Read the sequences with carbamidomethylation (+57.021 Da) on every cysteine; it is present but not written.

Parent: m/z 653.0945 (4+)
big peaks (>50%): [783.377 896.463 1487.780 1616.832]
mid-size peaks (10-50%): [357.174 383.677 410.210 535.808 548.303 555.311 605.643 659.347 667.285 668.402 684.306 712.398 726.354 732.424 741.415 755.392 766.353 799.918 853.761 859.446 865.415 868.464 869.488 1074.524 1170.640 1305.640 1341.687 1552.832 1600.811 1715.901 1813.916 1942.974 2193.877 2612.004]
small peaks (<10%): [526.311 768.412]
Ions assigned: 555.311: b5, 668.402: b6, 865.415: y7, 1341.687: y11, 1813.916: y15
First choice: LKPTDIQPDIFSYLLHLM(+15.99)YTGK [60%]; alternatively something unlisted [40%]
Measured neutral mass: 2608.349 Da

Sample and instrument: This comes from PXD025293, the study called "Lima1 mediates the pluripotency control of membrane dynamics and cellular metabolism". Species of origin: Mus musculus. Experimental condition: treatment: proximity-dependent biotinylation of Lima1 interactors; extract: anti-biotin antibody enrichment of biotinylated peptides. The enzyme used for digestion was trypsin. Run on timsTOF Pro. Peaks come from MaxQuant's processed lists, in which most multiply charged fragments are given as 1+.